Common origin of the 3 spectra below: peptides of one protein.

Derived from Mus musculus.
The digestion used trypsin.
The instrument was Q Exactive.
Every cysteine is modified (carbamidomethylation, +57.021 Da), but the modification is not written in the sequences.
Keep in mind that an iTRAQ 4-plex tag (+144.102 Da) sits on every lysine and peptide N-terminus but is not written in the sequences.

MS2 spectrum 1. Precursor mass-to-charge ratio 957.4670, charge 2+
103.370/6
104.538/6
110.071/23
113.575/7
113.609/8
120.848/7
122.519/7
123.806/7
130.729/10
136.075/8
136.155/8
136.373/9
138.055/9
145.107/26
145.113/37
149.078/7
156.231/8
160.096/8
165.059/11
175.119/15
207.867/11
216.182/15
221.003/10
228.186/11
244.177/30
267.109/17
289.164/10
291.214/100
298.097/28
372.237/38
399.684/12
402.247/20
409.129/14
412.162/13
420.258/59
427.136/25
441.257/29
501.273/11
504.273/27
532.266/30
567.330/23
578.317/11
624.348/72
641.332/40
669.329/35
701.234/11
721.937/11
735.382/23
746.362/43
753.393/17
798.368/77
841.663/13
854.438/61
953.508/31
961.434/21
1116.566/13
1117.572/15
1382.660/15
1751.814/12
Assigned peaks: y1 at 291.214, y2 at 420.258, y3 at 567.330, y4 at 624.348, y5 at 753.393, y6 at 854.438, y7 at 953.508, y8 at 1116.566, y10 at 1382.660, b1 at 244.177, b2 at 372.237, b3 at 532.266, b4 at 669.329, b5 at 798.368, b6 at 961.434, y2-18 at 402.247, y5-18 at 735.382, a1 at 216.182, a3 at 504.273, a4 at 641.332, int. HE at 267.109, int. CH at 298.097, imm. H at 110.071, imm. Y at 136.075, y8 isotope at 1117.572
Top hit: VQCHEYVTEGFEK [99%]

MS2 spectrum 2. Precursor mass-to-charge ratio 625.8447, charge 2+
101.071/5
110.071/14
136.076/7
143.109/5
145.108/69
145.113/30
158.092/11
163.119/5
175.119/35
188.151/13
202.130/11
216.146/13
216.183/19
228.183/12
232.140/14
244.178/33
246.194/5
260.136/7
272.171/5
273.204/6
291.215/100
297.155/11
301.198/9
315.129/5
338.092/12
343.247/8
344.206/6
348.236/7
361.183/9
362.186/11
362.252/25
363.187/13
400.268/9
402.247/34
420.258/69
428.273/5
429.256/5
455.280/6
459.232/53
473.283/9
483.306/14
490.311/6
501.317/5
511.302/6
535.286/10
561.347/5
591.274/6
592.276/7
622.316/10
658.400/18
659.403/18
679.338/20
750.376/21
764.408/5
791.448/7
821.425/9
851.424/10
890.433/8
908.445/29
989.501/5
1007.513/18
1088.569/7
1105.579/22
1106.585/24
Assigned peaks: y1 at 291.215, y2 at 420.258, y3 at 535.286, y4 at 622.316, y5 at 679.338, y6 at 750.376, y7 at 851.424, y8 at 908.445, y9 at 1007.513, b1 at 244.178, b2 at 343.247, b3 at 400.268, b4 at 501.317, y1-18 at 273.204, y2-18 at 402.247, y8-18 at 890.433, y9-18 at 989.501, b4-18 at 483.306, a1 at 216.183, tag ion at 145.108
Top hit: VVGTAGSDEK [99%]

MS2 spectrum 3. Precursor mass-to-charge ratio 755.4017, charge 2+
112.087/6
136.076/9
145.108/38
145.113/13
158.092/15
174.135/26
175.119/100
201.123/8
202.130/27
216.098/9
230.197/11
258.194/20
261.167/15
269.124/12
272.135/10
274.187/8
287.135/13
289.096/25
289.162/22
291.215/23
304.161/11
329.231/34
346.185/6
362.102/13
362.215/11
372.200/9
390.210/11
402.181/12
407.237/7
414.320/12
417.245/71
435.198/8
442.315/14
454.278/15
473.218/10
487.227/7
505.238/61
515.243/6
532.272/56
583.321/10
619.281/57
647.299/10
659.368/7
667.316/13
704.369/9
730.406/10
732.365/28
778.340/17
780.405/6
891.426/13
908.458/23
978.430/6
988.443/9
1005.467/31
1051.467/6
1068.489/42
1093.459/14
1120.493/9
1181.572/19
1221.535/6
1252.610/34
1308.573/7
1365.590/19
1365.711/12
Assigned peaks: y1 at 175.119, y2 at 289.162, y5 at 667.316, y6 at 780.405, y8 at 908.458, y9 at 1068.489, y10 at 1181.572, y11 at 1252.610, b1 at 258.194, b2 at 329.231, b3 at 442.315, b5 at 659.368, b6 at 730.406, y1-17 at 158.092, y2-17 at 272.135, y3-17 at 435.198, y8-17 at 891.426, y9-17 at 1051.467, a1 at 230.197, a3 at 414.320, int. CGA at 289.096, int. AICG at 402.181, imm. R-17 at 112.087, imm. Y at 136.076, tag ion at 145.108
Top hit: IAICGAISQYNR [99%]

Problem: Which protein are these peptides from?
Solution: Prostaglandin reductase 1 (Ptgr1, Q91YR9).

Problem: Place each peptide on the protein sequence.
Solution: VVGTAGSDEK (169-178), IAICGAISQYNR (236-247), VQCHEYVTEGFEK (296-308).

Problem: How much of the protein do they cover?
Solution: In residues: 35 of 329, or 11%.